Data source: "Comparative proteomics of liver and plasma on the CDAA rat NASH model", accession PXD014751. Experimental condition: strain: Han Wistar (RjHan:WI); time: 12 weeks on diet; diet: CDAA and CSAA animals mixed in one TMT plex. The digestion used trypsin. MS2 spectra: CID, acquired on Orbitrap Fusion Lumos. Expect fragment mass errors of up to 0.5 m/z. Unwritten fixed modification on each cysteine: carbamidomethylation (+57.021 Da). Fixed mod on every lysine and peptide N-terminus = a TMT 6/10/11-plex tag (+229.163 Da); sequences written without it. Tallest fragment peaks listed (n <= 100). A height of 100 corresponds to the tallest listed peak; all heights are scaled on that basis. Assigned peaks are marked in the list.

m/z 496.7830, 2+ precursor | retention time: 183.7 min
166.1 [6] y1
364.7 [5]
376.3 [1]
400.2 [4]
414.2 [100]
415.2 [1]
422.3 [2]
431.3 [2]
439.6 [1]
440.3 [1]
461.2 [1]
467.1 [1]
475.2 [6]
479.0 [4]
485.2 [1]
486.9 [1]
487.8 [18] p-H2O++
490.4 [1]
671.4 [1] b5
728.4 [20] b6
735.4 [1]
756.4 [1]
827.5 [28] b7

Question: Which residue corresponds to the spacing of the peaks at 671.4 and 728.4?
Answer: The match is glycine (G): gap 57.0, residue mass 57.0.

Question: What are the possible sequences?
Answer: AALDAGVF, almost certain

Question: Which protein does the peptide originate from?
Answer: N-acylneuraminate cytidylyltransferase (Cmas, P69060), residues 76 to 83.